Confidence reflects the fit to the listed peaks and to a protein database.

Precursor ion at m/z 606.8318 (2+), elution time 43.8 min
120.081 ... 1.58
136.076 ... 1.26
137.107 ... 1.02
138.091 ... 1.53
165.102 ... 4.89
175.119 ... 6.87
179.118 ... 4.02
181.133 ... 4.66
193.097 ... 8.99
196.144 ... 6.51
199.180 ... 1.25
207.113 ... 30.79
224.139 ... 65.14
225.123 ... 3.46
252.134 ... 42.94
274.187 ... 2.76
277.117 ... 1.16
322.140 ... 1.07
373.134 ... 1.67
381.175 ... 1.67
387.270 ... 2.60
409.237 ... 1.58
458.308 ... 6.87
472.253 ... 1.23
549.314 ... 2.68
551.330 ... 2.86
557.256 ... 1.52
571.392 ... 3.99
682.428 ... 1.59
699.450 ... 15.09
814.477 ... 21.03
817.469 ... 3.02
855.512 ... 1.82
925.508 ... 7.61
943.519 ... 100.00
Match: (ac)-NLEDQIALVR - 99%
Molecular formula: C52H89N15O18
Intensity explained: 59%
Bonds covered: 8 of 9
Protein match: Syncoilin (SYNC, Q9H7C4)
Neutral mass: 1211.649 Da
Order taken from the database: N1-L2
Fragment annotation: y1 (175.119), b2-H2O (252.134), y2 (274.187), internal-EDQ (373.134), b3-H2O (381.175), y3 (387.270), y4 (458.308), y5 (571.392), y6-NH3 (682.428), y6 (699.450), y7 (814.477), y8-H2O (925.508), y8 (943.519)

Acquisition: Species: Homo sapiens. Digestion: trypsin. The technique used to fragment the peptides was HCD.